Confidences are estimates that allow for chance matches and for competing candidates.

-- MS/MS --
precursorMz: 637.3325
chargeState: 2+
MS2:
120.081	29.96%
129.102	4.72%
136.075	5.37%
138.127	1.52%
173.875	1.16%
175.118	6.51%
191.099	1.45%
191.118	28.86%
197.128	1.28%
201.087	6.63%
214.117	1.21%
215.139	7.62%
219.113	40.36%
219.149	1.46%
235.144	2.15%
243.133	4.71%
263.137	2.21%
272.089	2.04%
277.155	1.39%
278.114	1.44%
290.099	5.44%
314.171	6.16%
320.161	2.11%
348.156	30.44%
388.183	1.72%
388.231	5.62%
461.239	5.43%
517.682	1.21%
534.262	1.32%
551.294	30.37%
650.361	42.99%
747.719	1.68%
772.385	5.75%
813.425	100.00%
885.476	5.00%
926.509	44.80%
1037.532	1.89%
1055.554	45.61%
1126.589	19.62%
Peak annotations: 120.081 Imm-F, 136.075 Imm-Y, 175.118 y1, 191.118 a2, 201.087 AE internal, 214.117 NV internal, 215.139 EL-CO internal, 219.113 b2, 235.144 YV-CO internal, 243.133 EL internal, 263.137 YV internal, 277.155 LY internal, 278.114 YN internal, 314.171 AEL internal, 320.161 a3, 348.156 b3, 388.231 y3, 461.239 b4, 534.262 y4-NH3, 551.294 y4, 650.361 y5, 813.425 y6, 926.509 y7, 1037.532 y8-H2O, 1055.554 y8, 1126.589 y9
Match: FAELYVYNVR
Probability correct: 99%
Mods: none; Formula: C61H88N14O16; Calculated monoisotopic mass: 1272.6503 Da; Error: +0.1 ppm; Backbone bonds with an ion: 8 of 9; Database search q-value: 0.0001

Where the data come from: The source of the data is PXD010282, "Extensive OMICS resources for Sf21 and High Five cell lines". Species in the dataset: Spodoptera frugiperda and Trichoplusia ni. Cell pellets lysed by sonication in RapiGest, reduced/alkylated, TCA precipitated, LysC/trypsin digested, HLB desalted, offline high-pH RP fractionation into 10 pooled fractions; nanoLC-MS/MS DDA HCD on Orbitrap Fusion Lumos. Experimental condition: strain: High Five; material: cells; extract: tryptic peptides, high pH reversed-phase prefractionated; method: MaxQuant Andromeda peak list, HCD FTMS. Protein digestion was performed with trypsin. Charge deconvolution was applied to those fragments whose charge was readable.